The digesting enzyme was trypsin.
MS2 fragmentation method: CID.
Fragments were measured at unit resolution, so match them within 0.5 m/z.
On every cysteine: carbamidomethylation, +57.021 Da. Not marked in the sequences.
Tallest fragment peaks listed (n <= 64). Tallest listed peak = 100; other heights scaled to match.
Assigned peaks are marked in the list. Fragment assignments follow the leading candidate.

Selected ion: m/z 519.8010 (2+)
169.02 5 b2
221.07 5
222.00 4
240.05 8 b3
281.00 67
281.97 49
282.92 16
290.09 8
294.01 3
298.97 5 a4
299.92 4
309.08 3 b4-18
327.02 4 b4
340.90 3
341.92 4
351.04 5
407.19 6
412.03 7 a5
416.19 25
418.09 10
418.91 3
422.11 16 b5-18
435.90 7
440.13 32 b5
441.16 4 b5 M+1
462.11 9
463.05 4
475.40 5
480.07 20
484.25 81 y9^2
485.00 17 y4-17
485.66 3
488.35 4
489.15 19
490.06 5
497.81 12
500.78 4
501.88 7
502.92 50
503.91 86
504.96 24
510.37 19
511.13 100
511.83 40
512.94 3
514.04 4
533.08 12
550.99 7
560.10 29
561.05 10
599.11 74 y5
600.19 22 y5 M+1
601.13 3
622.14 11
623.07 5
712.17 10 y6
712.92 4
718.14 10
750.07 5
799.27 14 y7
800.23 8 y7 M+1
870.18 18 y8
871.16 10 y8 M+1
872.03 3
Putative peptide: APASLPNQLK - very high, 98%
Mods: none; Chemical formula: C46H79N13O14; Monoisotopic mass: 1037.5869 Da; Error: +0.5 ppm; Backbone bonds with an ion: 5 of 9; Precursor neutral mass: 1037.587 Da; Order taken from the database: P6-K10